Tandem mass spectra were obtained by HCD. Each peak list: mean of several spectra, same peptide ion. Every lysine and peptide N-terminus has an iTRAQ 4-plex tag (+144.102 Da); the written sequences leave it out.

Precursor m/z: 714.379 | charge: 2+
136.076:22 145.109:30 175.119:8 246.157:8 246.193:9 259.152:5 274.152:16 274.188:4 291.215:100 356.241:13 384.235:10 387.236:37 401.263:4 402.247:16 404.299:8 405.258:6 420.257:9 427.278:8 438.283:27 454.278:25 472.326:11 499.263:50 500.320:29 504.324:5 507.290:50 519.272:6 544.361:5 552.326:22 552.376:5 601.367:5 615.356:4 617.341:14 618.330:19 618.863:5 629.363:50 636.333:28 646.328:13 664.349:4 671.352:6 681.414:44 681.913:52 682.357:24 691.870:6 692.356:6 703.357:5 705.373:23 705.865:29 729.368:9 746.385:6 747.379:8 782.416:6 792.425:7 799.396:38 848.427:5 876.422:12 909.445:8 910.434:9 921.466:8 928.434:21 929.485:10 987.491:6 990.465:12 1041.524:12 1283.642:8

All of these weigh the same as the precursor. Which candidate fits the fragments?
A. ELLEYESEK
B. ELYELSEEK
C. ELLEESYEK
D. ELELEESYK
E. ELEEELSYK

Best fit: A

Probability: 99%
Peaks accounted for: y1 at 291.215 | y2 at 420.257 | y3 at 507.290 | y4 at 636.333 | y5 at 799.396 | y6 at 928.434 | y7 at 1041.524 | b1 at 274.152 | b2 at 387.236 | b3 at 500.320 | b4 at 629.363 | b5 at 792.425 | b6 at 921.466 | y1-NH3 at 274.188 | y2-H2O at 402.247 | y4-H2O at 618.330 | y6-H2O at 910.434 | a1 at 246.157 | a3 at 472.326 | a4 at 601.367 | precursor-H2O++ at 705.373 | precursor-NH3++ at 705.865 | immonium Y at 136.076 | intact tag at 145.109